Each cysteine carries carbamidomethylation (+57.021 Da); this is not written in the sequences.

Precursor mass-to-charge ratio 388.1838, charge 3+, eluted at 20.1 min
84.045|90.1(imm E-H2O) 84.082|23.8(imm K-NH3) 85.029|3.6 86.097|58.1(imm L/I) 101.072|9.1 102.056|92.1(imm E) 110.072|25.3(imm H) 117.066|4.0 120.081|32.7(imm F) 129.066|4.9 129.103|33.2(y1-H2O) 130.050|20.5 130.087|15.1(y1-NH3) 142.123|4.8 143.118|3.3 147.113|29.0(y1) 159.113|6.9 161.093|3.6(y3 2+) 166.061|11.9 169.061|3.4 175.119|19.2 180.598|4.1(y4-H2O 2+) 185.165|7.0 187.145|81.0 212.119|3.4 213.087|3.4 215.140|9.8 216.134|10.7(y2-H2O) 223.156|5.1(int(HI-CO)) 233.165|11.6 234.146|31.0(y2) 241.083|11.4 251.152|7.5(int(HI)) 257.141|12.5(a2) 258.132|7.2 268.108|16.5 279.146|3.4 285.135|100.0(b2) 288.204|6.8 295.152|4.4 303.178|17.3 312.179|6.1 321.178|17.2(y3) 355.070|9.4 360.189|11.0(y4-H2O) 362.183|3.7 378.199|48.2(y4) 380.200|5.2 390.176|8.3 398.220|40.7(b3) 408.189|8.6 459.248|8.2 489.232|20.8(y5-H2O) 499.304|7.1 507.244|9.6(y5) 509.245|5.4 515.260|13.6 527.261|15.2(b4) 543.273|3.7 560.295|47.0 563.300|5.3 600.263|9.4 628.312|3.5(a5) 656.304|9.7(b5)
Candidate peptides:
1) FHIEEEGSSK (prob. 99%)
Mods: none
Elemental formula: C50H75N13O19
Calculated mass: 1161.5302 Da
Intensity explained: 64%
Cleavages seen: 8 of 9
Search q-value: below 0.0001
Observed mass: 1161.530 Da
Order taken from the database: F1-H2

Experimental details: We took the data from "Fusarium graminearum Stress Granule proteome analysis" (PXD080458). Organism of origin: Fusarium graminearum. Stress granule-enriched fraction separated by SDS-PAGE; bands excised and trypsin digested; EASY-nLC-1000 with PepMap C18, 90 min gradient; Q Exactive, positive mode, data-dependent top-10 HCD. Experimental condition: extract: stress granule-enriched fraction. Protein digestion was performed with trypsin. Note that the instrument was Q Exactive.